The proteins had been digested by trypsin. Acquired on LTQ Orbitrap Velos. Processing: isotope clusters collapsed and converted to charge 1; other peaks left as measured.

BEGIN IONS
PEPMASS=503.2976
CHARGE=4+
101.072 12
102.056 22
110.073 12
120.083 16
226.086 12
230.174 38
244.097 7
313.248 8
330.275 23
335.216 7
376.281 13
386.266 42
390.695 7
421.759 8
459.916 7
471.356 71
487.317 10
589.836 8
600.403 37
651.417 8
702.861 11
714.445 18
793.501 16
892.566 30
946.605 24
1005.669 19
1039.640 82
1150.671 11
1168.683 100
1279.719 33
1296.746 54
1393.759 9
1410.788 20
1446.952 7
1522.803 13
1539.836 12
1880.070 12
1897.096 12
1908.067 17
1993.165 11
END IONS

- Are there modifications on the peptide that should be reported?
  Yes. Modification list: a TMT 6/10/11-plex tag on K2 and a TMT 6/10/11-plex tag on K12.

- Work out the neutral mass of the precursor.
  2009.161 Da; that is (m/z − 1.00728) times 4.

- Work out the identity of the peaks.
  376.281 -> y_1; 793.501 -> y_4; 892.566 -> y_5; 1039.640 -> y_6; 1168.683 -> y_7; 1296.746 -> y_8; 1410.788 -> y_9; 1539.836 -> y_10; 1897.096 -> y_11; 471.356 -> b_2; 600.403 -> b_3; 714.445 -> b_4; 421.759 -> b_5++; 1150.671 -> y_7-H2O; 1279.719 -> y_8-NH3; 1393.759 -> y_9-NH3; 1522.803 -> y_10-NH3; 1880.070 -> y_11-NH3; 226.086 -> internal EN-H2O; 244.097 -> internal EN; 487.317 -> internal K(tmt)E; 101.072 -> Q immonium; 102.056 -> E immonium; 120.083 -> F immonium; 230.174 -> intact tag

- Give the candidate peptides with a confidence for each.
  1. LK(tmt)ENQEFVNFRK(tmt) (good, 90%)